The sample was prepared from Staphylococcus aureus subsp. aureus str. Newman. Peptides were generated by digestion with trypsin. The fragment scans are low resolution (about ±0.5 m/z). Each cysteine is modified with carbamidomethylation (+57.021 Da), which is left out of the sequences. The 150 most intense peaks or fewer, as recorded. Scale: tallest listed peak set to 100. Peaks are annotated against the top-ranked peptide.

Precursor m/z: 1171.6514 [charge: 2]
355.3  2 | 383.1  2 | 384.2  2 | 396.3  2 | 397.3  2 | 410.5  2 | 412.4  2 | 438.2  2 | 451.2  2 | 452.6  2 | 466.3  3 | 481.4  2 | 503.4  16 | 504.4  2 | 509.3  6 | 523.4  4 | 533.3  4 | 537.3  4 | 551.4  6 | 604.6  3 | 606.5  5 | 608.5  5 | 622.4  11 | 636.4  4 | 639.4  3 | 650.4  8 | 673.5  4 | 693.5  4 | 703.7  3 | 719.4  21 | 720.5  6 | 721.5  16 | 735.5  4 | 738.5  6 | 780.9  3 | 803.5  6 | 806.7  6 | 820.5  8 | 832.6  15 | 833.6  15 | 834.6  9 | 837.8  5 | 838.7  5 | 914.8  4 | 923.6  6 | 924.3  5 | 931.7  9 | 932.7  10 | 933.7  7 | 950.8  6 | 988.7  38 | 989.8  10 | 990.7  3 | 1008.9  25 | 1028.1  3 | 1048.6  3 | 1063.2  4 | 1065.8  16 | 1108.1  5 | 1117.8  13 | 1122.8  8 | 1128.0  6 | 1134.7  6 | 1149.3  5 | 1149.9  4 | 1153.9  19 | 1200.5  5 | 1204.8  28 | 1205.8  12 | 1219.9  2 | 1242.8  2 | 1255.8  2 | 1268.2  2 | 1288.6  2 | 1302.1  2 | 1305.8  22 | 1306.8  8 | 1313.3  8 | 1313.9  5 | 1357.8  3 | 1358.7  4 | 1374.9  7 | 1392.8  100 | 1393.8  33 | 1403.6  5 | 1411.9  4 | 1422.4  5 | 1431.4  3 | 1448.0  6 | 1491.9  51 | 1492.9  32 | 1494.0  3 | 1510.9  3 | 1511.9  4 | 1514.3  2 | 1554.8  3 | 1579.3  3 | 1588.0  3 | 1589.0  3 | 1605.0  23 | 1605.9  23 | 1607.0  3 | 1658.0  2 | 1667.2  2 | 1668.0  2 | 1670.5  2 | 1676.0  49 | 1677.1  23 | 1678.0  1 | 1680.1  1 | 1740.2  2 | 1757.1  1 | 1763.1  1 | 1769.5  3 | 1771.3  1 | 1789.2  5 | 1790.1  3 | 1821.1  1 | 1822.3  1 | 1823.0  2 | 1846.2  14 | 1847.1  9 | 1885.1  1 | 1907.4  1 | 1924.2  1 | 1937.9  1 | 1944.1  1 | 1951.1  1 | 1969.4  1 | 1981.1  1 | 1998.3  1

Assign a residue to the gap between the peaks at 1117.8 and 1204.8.
The spacing of 87.0 matches serine (S), whose residue mass is 87.0.

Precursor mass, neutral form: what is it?
2341.288 Da, calculated as (m/z − 1.00728) × 2.

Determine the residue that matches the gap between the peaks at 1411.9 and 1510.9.
Gap of 99.0 observed, consistent with residue mass 99.1 for valine (V).

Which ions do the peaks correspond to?
* 503.4 = y4
* 719.4 = y6 +TD
* 832.6 = y7 +I
* 931.7 = y8 +V
* 988.7 = y9 +G
* 1117.8 = y10 +E
* 1204.8 = y11 +S
* 1305.8 = y12 +T
* 1392.8 = y13 +S
* 1491.9 = y14 +V
* 1605.0 = y15 +L
* 1676.0 = y16 +A
* 1789.2 = y17 +I
* 1846.2 = y18 +G
* 1008.9 = y20 2+ +GL
* 1065.8 = y21 2+ +N
* 738.5 = b8
* 950.8 = b10 +LV
* 1411.9 = b15
* 1510.9 = b16 +V
* 1374.9 = y13-H2O
* 1588.0 = y15-NH3
* 650.4 = b7-NH3
* 721.5 = b8-NH3
* 932.7 = b10-H2O
* 504.4 = y4 M+1
* 989.8 = y9 M+1
* 1205.8 = y11 M+1
* 1306.8 = y12 M+1
* 1393.8 = y13 M+1
* 1492.9 = y14 M+1
* 1589.0 = y15-NH3 M+1
* 1605.9 = y15 M+1
* 1677.1 = y16 M+1
* 1790.1 = y17 M+1
* 1847.1 = y18 M+1

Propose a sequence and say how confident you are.
VLNGLGIALVSTSEGVITDKEAR
Probability correct: 99%

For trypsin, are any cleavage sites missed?
n = 1; after K20.

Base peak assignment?
The peak at m/z 1392.8 is assigned to y13, which represents the last 13 residues (STSEGVITDKEAR), charge 1+.

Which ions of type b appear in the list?
b8, b10, b15 and b16.